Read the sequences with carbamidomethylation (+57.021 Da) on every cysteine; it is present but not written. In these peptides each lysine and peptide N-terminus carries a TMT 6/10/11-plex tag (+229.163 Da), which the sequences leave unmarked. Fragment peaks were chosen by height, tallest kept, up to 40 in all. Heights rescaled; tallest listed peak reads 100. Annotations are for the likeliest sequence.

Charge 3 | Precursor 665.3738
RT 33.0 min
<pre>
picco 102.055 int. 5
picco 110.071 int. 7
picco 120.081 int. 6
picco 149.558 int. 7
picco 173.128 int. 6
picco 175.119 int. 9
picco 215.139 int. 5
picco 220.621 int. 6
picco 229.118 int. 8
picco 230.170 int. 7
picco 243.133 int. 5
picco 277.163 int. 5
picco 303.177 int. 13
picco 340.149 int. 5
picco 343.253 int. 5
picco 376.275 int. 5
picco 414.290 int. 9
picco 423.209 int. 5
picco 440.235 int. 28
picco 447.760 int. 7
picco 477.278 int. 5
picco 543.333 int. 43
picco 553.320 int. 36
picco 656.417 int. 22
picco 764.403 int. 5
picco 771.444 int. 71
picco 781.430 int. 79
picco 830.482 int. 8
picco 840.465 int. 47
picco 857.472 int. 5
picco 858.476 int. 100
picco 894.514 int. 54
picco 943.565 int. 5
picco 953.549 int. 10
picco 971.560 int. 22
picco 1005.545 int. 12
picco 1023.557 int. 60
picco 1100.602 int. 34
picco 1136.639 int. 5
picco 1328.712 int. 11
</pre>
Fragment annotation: 175.119 is y1+, 303.177 is y2+, 440.235 is y3+, 220.621 is y3++, 553.320 is y4+, 277.163 is y4++, 781.430 is y6+, 894.514 is y7+, 447.760 is y7++, 1023.557 is y8+, 1136.639 is y9+, 343.253 is b1+, 414.290 is b2+, 543.333 is b3+, 656.417 is b4+, 771.444 is b5+, 858.476 is b6+, 971.560 is b7+, 1100.602 is b8+, 1328.712 is b10+, 423.209 is y3-NH3+, 764.403 is y6-NH3+, 1005.545 is y8-H2O+, 840.465 is b6-H2O+, 953.549 is b7-H2O+, 830.482 is a6+, 943.565 is a7+, 215.139 is EL-CO internal, 229.118 is LD internal, 243.133 is EL internal, 102.055 is immonium E, 110.071 is immonium H, 230.170 is whole tag
Call: LAELDSIEIDILHQR (99%)
Molecular formula: C85[13C]4H149N22[15N]O28; Precursor error: -2.6 ppm; Explained intensity: 95%; Backbone bonds with an ion: 14 of 14; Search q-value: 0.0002; Protein: Cutinase transcription factor 1 alpha-like protein (CTHT_0034060, G0S638); Location: 221-235; Taxon: Chaetomium thermophilum; Order not shown by the fragments: none

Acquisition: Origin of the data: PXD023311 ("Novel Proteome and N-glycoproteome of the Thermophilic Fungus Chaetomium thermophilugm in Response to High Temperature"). Sample from Thermochaetoides thermophila. Sample details: strain: CGMCC 3.17990; material: mycelium; medium: CCM medium; time: 3 days growth; temperature: 30, 50 and 55 °C mixed in one TMT set; fraction: 15. Digestion enzyme: trypsin. Acquisition details: instrument Q Exactive Plus, fragmentation HCD.